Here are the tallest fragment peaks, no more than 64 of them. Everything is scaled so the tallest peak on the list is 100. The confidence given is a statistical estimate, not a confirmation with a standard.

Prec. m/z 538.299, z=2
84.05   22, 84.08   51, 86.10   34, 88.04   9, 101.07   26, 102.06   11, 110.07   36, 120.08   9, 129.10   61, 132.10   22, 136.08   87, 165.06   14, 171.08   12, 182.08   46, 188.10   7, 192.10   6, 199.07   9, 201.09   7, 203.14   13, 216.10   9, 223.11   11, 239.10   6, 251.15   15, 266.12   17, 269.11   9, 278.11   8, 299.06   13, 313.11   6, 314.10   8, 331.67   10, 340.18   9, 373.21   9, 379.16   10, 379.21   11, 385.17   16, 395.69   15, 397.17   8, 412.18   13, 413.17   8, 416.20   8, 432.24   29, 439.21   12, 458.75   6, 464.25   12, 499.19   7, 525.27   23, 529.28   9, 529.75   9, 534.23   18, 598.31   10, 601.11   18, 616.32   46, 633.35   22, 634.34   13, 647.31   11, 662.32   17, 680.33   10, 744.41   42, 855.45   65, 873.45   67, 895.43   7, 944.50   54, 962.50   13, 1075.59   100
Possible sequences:
1. RQFPSKEAL (secure)
PTMs: none
Matched intensity: 46%
Bonds covered: 6 of 8
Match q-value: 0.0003
Source protein: RNA-binding protein 10 (RBM10, P98175)
Neutral mass: 1074.583 Da
Identified fragments:
  84.05 immonium E-H2O
  84.08 immonium K-NH3
  86.10 immonium L/I
  101.07 immonium Q
  102.06 immonium E
  120.08 immonium F
  132.10 y1
  203.14 y2
  432.24 b3
  529.28 b4
  598.31 b5-H2O
  616.32 b5
  744.41 b6
  855.45 b7-H2O
  873.45 b7
  944.50 b8
  1075.59 precursor

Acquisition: The sample was prepared from Homo sapiens. Sample conditions: extract: MHC class I immunoprecipitated peptides. Proteolytic digestion was not part of the sample preparation. Instrument = orbitrap.